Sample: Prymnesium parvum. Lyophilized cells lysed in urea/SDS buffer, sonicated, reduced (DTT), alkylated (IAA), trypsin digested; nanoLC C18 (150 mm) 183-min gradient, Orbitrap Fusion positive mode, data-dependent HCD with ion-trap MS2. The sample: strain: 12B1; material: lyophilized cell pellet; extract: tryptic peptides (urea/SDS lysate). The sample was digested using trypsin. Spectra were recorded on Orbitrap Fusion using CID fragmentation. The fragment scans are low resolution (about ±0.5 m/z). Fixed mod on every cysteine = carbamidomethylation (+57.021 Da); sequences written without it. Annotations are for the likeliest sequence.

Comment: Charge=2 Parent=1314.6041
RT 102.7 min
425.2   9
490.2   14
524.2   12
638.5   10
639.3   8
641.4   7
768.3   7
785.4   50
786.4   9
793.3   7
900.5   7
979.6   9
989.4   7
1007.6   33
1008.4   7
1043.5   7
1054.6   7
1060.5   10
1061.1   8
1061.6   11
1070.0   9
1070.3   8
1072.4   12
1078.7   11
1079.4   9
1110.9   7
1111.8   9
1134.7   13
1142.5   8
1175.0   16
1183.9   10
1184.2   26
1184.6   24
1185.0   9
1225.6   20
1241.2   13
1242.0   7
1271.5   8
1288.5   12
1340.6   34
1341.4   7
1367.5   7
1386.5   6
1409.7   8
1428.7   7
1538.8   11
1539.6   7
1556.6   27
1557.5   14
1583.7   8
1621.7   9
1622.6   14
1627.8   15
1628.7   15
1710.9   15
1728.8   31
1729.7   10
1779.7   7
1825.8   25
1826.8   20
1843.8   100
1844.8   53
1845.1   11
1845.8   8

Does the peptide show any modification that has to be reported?
Negative.

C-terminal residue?
Glutamate, written E.

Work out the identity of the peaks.
1843.8 (b17) | 1844.8 (b17 isotope) | 785.4 (y7) | 1340.6 (b12) | 1007.6 (b9) | 1728.8 (b16) | 1556.6 (b14) | 1184.2 (b22++) | 1825.8 (b17-H2O) | 1184.6 (y11-NH3 or y22++) | 1225.6 (b11) | 1628.7 (b15 isotope) | 1710.9 (b16-H2O) | 1627.8 (b15) | 1557.5 (b14 isotope) | 490.2 (y4) | 1241.2 (b23++ or y23-H2O++) | 1134.7 (b21++) | 1072.4 (y10) | 1288.5 (y12) | 1538.8 (b14-H2O) | 1061.6 (b10-NH3) | 1729.7 (b16 isotope) | 1060.5 (b10-H2O) | 1070.0 (b20++) | 1621.7 (y15) | 786.4 (y7 isotope) | 979.6 (a9) | 1271.5 (y12-NH3) | 1409.7 (b13-H2O) | 1061.1 (b20-H2O++) | 900.5 (y8) | 1008.4 (b9 isotope) | 1054.6 (y10-H2O) | 989.4 (b9-H2O) | 768.3 (y7-NH3) | 1386.5 (y13-NH3)

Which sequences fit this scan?
EMPVHISNVAFDSEATDPVVEVNE [high]

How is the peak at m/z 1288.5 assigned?
At m/z 1288.5: y12, corresponding to the last 12 residues (SEATDPVVEVNE), charge 1+.